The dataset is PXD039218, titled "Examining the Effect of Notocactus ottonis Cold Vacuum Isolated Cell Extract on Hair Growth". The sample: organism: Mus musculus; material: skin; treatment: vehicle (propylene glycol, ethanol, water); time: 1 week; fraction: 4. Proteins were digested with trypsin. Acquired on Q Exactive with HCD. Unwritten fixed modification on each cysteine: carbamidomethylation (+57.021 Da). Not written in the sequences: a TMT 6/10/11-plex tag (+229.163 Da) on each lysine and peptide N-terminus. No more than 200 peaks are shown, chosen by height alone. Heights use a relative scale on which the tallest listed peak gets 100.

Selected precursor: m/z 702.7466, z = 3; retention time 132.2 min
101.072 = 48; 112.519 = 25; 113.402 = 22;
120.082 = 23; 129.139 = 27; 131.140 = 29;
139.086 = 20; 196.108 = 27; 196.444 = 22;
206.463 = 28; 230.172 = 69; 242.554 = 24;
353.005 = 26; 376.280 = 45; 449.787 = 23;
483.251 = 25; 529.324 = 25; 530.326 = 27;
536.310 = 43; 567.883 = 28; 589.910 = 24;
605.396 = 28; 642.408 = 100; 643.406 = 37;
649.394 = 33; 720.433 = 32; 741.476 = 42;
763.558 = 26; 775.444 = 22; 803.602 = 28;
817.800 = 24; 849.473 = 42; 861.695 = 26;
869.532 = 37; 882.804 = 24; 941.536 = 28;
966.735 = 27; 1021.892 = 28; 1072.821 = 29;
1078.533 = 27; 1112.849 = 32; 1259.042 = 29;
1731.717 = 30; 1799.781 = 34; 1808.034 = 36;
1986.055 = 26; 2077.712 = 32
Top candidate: DIALVQQLFEALCK (firm, 99%)
Share of listed intensity explained: 42%
Source protein: Proteasome adapter and scaffold protein ECM29 (Ecpas, Q6PDI5)
Order taken from the database: D1-A3, Q7-F9
Labelled peaks:
101.072: imm. Q
120.082: imm. F
129.139: tag reporter
131.140: tag reporter
230.172: tag ion
376.280: y1
529.324: b3
536.310: y2
642.408: b4
643.406: b4 13C
649.394: y3
720.433: y4
741.476: b5
849.473: y5
869.532: b6